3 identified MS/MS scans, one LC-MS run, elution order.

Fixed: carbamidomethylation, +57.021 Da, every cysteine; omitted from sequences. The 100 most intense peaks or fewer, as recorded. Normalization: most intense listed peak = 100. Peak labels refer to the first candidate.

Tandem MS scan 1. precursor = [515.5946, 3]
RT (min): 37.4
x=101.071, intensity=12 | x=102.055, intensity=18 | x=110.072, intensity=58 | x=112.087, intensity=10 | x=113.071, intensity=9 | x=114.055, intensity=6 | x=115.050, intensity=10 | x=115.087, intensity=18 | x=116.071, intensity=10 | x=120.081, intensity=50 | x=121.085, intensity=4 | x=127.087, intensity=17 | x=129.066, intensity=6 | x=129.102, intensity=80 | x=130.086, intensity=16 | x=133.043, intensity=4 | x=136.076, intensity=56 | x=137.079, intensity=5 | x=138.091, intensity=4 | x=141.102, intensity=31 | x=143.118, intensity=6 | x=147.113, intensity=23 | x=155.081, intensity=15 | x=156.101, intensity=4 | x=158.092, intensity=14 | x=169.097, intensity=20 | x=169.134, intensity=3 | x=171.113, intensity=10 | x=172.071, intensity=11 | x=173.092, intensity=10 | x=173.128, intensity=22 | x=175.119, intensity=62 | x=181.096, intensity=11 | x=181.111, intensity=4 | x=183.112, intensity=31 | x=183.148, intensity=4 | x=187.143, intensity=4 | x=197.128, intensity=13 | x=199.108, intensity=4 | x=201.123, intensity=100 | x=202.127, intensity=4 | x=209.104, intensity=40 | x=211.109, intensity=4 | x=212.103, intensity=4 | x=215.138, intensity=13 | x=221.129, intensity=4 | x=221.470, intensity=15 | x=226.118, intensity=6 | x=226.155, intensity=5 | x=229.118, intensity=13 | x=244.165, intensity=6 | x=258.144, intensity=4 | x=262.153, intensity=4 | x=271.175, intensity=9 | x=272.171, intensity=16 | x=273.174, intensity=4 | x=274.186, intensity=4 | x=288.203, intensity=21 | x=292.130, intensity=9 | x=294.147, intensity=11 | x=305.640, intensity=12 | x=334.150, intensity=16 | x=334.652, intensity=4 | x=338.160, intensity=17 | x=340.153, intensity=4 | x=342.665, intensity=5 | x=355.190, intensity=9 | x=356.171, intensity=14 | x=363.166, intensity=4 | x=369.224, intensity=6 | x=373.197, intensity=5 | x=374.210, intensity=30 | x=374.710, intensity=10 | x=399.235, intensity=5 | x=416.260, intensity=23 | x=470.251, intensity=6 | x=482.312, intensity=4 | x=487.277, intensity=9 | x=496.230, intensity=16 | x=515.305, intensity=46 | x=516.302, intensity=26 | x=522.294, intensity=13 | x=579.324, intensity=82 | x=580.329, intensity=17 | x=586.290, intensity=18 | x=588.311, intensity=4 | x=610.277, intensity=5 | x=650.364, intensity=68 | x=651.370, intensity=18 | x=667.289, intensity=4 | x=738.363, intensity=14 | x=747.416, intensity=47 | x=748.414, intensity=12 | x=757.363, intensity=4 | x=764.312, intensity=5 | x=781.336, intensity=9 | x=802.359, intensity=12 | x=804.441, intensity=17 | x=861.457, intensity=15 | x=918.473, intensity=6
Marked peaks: y1 +R at 175.119; y2 +L at 288.203; y3 +Q at 416.260; y4 +Y at 579.324; y5 +A at 650.364; y6 +P at 747.416; y6²⁺ at 374.210; y7 +G at 804.441; y8 +G at 861.457; y9 +G at 918.473; b2 +HA at 209.104; b3 +F at 356.171; b6²⁺ +RN[Deamidated]G at 342.665; y1-NH3 at 158.092; y2-NH3 at 271.175; y3-NH3 at 399.235; b3-H2O at 338.160; b5-NH3 at 610.277; b5-NH3²⁺ at 305.640; b6-NH3 at 667.289; b6-NH3²⁺ at 334.150; b8-NH3 at 781.336; a2 at 181.111; int GG at 115.050; int GP-CO at 127.087; int PA-CO at 141.102; int GP at 155.081; int PA at 169.097; int GGG at 172.071; int GGP at 212.103; int GPA at 226.118; int YQ at 292.130; int AYQ at 363.166; Q immonium at 101.071; H immonium at 110.072; R-NH3 immonium at 112.087; F immonium at 120.081; Y immonium at 136.076; F immonium+i at 121.085; Y immonium+i at 137.079; b6-NH3²⁺+i at 334.652; y6²⁺+i at 374.710; y4+i at 580.329; y5+i at 651.370; y6+i at 748.414
Rank 1: HAFRN[Deamidated]GGGPAYQLR
Chance of being right: 98%

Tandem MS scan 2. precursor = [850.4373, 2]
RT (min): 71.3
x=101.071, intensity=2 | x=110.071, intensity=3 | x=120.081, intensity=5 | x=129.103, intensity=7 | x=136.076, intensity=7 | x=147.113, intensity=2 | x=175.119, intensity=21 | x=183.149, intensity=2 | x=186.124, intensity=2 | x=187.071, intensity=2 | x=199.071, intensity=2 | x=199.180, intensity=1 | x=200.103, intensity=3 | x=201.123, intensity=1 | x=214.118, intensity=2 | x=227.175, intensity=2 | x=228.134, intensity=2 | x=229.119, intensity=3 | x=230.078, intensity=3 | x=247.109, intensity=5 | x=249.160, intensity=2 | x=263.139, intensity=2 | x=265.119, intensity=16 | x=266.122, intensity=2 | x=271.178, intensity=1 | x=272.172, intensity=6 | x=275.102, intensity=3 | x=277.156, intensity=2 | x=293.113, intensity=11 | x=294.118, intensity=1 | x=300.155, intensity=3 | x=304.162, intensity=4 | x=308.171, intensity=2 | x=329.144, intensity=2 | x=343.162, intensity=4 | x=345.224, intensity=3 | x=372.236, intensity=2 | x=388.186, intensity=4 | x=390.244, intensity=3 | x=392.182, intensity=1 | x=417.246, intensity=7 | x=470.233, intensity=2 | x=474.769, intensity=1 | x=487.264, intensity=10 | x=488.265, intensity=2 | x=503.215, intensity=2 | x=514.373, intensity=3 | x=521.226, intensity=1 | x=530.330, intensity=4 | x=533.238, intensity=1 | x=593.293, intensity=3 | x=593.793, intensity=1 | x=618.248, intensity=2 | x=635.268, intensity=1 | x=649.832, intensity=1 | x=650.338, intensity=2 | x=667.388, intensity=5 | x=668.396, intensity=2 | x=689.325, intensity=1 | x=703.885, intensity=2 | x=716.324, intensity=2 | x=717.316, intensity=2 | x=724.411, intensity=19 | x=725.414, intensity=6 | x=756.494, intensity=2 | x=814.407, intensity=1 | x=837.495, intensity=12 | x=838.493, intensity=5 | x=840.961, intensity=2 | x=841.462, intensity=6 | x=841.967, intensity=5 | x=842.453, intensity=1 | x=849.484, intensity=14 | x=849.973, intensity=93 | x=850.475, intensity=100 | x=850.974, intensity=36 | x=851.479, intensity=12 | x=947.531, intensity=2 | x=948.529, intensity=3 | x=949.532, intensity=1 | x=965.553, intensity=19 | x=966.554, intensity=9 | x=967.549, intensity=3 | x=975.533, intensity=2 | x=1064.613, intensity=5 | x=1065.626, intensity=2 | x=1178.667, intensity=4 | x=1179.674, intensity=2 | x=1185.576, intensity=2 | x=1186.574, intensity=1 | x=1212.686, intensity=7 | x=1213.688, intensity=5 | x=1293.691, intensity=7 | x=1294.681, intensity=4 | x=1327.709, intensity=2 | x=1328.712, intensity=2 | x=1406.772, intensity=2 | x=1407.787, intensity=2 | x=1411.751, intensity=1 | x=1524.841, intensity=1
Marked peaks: y1 +R at 175.119; y2 +E at 304.162; y3 +L at 417.246; y4 +I at 530.330; y5 +H at 667.388; y6 +G at 724.411; y7 +L at 837.495; y8 +Q at 965.553; y9 +V at 1064.613; y10 +N at 1178.667; y11 +D at 1293.691; y12 +L at 1406.772; y12²⁺ at 703.885; b2 +EY at 293.113; b4 +LD at 521.226; b5 +N at 635.268; y8-NH3 at 948.529; y8-NH3²⁺ at 474.769; b2-H2O at 275.102; b3-H2O at 388.186; b4-H2O at 503.215; b6-H2O at 716.324; b6-NH3 at 717.316; a2 at 265.119; int NV-CO at 186.124; int IL-CO at 199.180; int LD-CO at 201.123; int NV at 214.118; int IL at 227.175; int VQ at 228.134; int LD at 229.119; int DN at 230.078; int YL-CO at 249.160; int YL at 277.156; int LGH at 308.171; int DNV at 329.144; int LDN at 343.162; int YLD at 392.182; Q immonium at 101.071; H immonium at 110.071; Y immonium at 136.076; a2+i at 266.122; b2+i at 294.118; y5+i at 668.396; y6+i at 725.414; y7+i at 838.493; y8-NH3+i at 949.532; y8+i at 966.554; y8+2i at 967.549; y10+i at 1179.674; y12+i at 1407.787
Rank 1: EYLDNVQLGHILER as its M+1 isotope
Chance of being right: 90%

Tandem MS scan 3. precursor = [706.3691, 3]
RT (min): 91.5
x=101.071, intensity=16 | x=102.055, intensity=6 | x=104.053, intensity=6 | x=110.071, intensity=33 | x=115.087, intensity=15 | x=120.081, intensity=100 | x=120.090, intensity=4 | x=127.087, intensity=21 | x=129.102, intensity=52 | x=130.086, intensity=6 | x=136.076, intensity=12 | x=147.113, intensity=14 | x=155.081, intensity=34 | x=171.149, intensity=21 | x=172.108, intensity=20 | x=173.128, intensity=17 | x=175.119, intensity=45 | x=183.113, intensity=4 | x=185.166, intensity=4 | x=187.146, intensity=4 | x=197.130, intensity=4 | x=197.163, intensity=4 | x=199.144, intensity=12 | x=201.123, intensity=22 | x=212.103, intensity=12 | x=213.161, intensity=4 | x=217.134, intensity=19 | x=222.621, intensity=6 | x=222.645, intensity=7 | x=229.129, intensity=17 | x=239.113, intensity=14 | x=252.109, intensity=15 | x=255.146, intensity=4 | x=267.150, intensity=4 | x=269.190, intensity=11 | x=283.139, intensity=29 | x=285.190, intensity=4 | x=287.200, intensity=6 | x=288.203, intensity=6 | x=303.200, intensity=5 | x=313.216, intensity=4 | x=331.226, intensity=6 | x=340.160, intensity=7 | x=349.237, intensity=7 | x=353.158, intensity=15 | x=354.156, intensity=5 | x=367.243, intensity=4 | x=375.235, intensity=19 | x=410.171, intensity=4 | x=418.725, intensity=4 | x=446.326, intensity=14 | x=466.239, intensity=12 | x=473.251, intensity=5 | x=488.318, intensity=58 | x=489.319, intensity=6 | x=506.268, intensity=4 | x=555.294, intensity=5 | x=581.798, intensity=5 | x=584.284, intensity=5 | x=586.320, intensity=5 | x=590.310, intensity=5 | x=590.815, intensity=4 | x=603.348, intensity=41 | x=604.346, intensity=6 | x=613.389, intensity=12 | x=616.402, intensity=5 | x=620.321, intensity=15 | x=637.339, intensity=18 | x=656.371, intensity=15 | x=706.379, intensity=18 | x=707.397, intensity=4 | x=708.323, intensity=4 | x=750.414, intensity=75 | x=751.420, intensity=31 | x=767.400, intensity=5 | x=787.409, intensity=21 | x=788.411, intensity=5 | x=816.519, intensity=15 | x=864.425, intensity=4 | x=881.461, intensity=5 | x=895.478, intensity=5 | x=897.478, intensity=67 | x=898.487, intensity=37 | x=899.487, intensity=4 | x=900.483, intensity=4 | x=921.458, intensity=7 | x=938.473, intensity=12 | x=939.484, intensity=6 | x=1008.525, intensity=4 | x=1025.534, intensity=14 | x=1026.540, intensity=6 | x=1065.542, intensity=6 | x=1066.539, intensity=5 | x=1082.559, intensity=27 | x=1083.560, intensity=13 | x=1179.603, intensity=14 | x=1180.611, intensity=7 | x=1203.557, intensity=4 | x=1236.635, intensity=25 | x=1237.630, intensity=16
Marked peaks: y1 +R at 175.119; y2 +I at 288.203; y3 +S at 375.235; y4 +L at 488.318; y5 +D at 603.348; y6 +F at 750.414; y7 +F at 897.478; y8 +Q at 1025.534; y9 +G at 1082.559; y10 +P at 1179.603; y10²⁺ at 590.310; y11 +G at 1236.635; b1 +[Carbamyl]-K at 172.108; b2 +I at 285.190; b5 +THN at 637.339; b7 +PF at 881.461; b8 +G at 938.473; y5-NH3 at 586.320; y9-NH3 at 1065.542; y10-NH3²⁺ at 581.798; b4-NH3 at 506.268; b5-NH3 at 620.321; b7-NH3 at 864.425; b8-NH3 at 921.458; int GP-CO at 127.087; int GP at 155.081; int LS-CO at 173.128; int LS-H2O at 183.113; int LS at 201.123; int NP at 212.103; int TH at 239.113; int HN at 252.109; int PGQ at 283.139; int GPGQ at 340.160; int THN at 353.158; int FFD at 410.171; int ITHN at 466.239; int PFGPGQ at 584.284; Q immonium at 101.071; H immonium at 110.071; F immonium at 120.081; y4+i at 489.319; y10²⁺+i at 590.815; y5+i at 604.346; y6+i at 751.420; y7+i at 898.487; y7+2i at 899.487; y7+3i at 900.483; b8+i at 939.484; y8+i at 1026.540; y9-NH3+i at 1066.539; y9+i at 1083.560; y10+i at 1180.611; y11+i at 1237.630
Rank 1: [Carbamyl]-KITHNPFGPGQFFDLSIR
Chance of being right: 99%

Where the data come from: Sample source (organism): Homo sapiens. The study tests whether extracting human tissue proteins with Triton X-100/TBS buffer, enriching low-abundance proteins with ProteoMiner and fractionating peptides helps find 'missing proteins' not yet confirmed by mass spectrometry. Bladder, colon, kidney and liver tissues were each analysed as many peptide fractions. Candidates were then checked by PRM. Proteolysis was carried out with trypsin. The experiment used HCD for fragmentation.